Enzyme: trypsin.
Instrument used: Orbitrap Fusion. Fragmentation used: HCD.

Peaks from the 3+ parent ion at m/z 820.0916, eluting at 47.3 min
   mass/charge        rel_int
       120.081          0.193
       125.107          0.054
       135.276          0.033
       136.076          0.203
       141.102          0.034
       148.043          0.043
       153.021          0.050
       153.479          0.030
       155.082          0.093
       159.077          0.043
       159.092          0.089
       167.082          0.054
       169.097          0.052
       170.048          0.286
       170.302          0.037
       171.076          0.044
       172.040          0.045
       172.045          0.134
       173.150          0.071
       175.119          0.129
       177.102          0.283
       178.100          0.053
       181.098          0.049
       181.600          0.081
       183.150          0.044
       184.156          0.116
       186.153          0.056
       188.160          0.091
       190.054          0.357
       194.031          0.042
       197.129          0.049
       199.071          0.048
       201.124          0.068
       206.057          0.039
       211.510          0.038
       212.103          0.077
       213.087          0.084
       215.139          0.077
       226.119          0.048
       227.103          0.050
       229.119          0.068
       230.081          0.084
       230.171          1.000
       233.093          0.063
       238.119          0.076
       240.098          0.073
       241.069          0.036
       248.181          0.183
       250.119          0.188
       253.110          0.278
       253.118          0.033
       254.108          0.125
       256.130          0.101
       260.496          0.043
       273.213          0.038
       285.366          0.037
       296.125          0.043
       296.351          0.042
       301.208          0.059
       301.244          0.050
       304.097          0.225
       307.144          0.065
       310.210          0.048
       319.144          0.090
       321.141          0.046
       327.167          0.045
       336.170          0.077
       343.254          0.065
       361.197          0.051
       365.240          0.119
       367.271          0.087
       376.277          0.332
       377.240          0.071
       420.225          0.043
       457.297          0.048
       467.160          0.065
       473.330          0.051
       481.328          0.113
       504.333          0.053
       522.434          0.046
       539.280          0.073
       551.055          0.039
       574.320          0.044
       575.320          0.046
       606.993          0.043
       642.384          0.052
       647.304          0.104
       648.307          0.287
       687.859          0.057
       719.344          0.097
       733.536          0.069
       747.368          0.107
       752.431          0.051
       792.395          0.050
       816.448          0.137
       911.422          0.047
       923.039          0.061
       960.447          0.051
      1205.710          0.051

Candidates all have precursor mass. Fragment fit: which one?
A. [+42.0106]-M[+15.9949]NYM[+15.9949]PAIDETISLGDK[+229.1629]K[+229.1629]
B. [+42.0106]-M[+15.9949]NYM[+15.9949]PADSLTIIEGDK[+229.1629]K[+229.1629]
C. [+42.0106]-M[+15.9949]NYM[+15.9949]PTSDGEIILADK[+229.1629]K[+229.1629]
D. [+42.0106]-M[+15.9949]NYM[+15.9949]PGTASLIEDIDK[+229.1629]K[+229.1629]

D. Counting the matched b and y ions gives 7 for A, 7 for B, 7 for C and 9 for D.

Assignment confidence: very high, 99%
Ions assigned:
immonium Y 136.076
b1 190.054
intact tag 230.171
b2-CH4SO 240.098
b2 304.097
y2++ 367.271
y1 376.277
b3 467.160
y4++ 481.328
y2 733.536
y13++ 923.039
y6 1205.710